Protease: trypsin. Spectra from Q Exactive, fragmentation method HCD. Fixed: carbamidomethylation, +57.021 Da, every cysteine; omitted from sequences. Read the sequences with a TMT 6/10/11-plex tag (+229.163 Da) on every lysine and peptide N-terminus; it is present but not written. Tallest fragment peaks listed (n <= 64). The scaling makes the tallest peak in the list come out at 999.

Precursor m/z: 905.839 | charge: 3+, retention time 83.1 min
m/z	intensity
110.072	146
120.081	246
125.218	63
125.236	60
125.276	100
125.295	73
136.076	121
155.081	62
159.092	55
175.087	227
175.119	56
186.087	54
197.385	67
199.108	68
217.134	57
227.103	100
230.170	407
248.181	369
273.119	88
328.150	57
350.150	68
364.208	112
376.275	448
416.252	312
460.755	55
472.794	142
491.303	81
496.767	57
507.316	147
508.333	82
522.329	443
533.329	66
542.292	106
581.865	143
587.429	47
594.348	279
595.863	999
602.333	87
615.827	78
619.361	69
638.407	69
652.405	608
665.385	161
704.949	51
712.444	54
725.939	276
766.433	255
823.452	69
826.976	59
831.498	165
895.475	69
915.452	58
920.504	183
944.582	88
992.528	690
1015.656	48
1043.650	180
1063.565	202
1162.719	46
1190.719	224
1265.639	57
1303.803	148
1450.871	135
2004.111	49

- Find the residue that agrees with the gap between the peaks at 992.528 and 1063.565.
  Between the peaks lies a gap of 71.037, matching alanine (A), for which the residue mass is 71.037.

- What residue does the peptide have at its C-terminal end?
  Lysine (K).

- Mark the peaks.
  120.081,F immonium
159.092,W immonium
199.108,PE-28 internal
227.103,PE internal
230.170,tag ion
328.150,PET internal
350.150,FW[Oxidation] internal
376.275,y_1
416.252,b_3^2
472.794,b_4^2
496.767,y_7^2
507.316,y_2
522.329,b_5^2
587.429,b_1
594.348,y_3
595.863,b_6^2
652.405,b_7^2
665.385,y_4
725.939,b_8^2
766.433,y_5
826.976,b_9^2
831.498,b_3
895.475,y_6
944.582,b_4
992.528,y_7
1015.656,a_5
1043.650,b_5
1063.565,y_8
1162.719,a_6
1190.719,b_6
1265.639,y_9
1303.803,b_7
1450.871,b_8

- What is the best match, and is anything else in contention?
    KEDLVFIFW[Oxidation]APETASMK, confident

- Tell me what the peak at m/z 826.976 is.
  m/z 826.976, ion b_9^2, the first 9 residues (KEDLVFIFW), charge 2+.

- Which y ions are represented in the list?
  y1, y2, y3, y4, y5, y6, y7, y8 and y9.

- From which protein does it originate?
  Cofilin 1 (A0A8C4Z0K8), residues 114 to 130 (shared; other genes: 1).